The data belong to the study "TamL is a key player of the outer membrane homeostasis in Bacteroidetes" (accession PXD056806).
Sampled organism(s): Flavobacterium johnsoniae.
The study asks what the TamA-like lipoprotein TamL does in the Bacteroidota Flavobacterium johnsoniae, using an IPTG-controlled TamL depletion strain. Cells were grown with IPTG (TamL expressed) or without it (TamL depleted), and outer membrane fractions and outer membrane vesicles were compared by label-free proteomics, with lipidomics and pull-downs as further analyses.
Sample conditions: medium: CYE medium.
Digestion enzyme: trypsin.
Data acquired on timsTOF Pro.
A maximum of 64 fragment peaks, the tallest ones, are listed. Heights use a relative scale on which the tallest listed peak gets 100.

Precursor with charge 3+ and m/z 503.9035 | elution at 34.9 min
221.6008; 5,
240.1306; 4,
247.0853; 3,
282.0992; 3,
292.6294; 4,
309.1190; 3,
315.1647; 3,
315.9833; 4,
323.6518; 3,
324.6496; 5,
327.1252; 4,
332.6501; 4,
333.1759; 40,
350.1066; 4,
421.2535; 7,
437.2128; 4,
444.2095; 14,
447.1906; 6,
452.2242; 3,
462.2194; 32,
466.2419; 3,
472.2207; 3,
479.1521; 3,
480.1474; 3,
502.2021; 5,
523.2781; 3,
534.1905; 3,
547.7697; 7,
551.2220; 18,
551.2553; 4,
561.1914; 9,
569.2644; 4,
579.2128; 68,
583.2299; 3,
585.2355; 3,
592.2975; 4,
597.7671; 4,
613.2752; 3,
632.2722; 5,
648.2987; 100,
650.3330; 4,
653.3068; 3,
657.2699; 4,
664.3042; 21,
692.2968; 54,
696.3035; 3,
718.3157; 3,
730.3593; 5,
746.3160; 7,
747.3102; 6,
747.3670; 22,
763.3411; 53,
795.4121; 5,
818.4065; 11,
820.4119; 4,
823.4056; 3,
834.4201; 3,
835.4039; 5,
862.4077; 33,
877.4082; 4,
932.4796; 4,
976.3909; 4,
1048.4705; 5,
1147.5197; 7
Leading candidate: (-18.01)-ETNDHIAVWEGEK
Estimated confidence: moderate, 75%
Peak identities:
221.6008; 5 (unassigned),
240.1306; 4 (unassigned),
247.0853; 3 (unassigned),
282.0992; 3 (unassigned),
292.6294; 4 (unassigned),
309.1190; 3 (b3-18),
315.1647; 3 (y3-18),
315.9833; 4 (unassigned),
323.6518; 3 (unassigned),
324.6496; 5 (y5^2),
327.1252; 4 (b3),
332.6501; 4 (unassigned),
333.1759; 40 (y3),
350.1066; 4 (unassigned),
421.2535; 7 (int(HIAV)),
437.2128; 4 (int(DHIA)),
444.2095; 14 (y4-18),
447.1906; 6 (unassigned),
452.2242; 3 (unassigned),
462.2194; 32 (y4),
466.2419; 3 (y8^2),
472.2207; 3 (int(VWEG)),
479.1521; 3 (unassigned),
480.1474; 3 (unassigned),
502.2021; 5 (unassigned),
523.2781; 3 (unassigned),
534.1905; 3 (unassigned),
547.7697; 7 (unassigned),
551.2220; 18 (a5),
551.2553; 4 (unassigned),
561.1914; 9 (unassigned),
569.2644; 4 (unassigned),
579.2128; 68 (b5),
583.2299; 3 (unassigned),
585.2355; 3 (unassigned),
592.2975; 4 (y10^2),
597.7671; 4 (unassigned),
613.2752; 3 (unassigned),
632.2722; 5 (unassigned),
648.2987; 100 (y5),
650.3330; 4 (unassigned),
653.3068; 3 (unassigned),
657.2699; 4 (unassigned),
664.3042; 21 (a6),
692.2968; 54 (b6),
696.3035; 3 (unassigned),
718.3157; 3 (unassigned),
730.3593; 5 (unassigned),
746.3160; 7 (b7-17),
747.3102; 6 (unassigned),
747.3670; 22 (y6),
763.3411; 53 (b7),
795.4121; 5 (unassigned),
818.4065; 11 (y7),
820.4119; 4 (unassigned),
823.4056; 3 (unassigned),
834.4201; 3 (unassigned),
835.4039; 5 (unassigned),
862.4077; 33 (b8),
877.4082; 4 (unassigned),
932.4796; 4 (unassigned),
976.3909; 4 (unassigned),
1048.4705; 5 (b9),
1147.5197; 7 (unassigned)